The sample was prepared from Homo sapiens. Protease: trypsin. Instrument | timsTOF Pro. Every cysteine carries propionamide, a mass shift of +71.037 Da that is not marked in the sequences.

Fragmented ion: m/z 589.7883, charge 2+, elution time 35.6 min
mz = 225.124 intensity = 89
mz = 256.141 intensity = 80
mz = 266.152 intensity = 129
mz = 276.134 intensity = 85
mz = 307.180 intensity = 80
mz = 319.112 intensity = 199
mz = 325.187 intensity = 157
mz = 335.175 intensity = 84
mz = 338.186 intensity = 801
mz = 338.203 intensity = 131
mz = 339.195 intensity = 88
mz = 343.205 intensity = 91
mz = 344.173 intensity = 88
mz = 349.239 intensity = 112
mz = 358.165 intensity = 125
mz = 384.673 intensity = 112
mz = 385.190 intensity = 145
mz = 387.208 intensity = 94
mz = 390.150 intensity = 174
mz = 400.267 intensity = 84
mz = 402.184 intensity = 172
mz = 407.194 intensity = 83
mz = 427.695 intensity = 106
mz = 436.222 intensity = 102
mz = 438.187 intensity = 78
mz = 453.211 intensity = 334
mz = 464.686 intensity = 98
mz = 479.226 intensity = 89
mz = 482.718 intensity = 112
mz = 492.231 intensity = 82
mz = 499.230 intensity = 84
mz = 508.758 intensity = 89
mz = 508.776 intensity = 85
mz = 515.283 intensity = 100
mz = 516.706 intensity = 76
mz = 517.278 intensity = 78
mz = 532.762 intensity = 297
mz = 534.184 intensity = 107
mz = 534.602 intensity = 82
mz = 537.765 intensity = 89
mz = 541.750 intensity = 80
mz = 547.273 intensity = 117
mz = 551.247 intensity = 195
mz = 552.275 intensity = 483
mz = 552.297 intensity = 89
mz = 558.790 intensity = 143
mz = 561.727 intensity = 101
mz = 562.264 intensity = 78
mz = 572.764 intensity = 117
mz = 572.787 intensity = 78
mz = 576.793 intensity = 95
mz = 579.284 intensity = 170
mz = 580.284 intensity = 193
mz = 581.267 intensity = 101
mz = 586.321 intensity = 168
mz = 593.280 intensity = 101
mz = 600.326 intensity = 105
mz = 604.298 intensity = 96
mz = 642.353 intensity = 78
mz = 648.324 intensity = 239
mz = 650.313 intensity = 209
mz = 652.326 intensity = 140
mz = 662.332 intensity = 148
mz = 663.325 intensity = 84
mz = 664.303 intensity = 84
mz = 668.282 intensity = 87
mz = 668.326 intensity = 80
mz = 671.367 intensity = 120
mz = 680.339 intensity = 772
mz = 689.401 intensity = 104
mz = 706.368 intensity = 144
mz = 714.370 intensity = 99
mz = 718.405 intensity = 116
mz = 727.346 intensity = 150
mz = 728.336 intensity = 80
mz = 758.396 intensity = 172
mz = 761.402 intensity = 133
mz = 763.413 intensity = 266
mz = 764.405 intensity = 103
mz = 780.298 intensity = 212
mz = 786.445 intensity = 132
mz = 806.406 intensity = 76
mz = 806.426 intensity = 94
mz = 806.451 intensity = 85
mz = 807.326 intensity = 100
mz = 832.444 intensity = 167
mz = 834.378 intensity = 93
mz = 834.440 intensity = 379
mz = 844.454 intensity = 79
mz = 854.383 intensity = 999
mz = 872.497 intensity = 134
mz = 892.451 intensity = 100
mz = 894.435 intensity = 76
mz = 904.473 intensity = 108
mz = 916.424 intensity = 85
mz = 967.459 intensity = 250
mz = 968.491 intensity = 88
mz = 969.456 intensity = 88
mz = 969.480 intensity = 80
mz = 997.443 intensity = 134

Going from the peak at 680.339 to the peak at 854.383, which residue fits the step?
Observed 174.044, residue mass 174.046, matched to cysteine (C) with propionamide.

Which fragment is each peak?
854.383 [y6]; 338.186 [y2]; 680.339 [y5]; 552.275 [y4]; 453.211 [y3]; 532.762 [y8^2]; 967.459 [y7]; 325.187 [b3]; 727.346 [int PLCQVD]; 662.332 [y5-18]; 385.190 [int PLC]; 427.695 [y6^2]; 581.267 [prec-17^2]; 499.230 [b4]; 307.180 [b3-18]

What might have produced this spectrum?
NPLCQVDYR
Estimated confidence: 99%

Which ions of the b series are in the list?
b3 and b4.

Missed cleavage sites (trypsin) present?
Zero missed sites.

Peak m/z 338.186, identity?
m/z 338.186 is labelled y2, which refers to the last 2 residues (YR), charge 1+.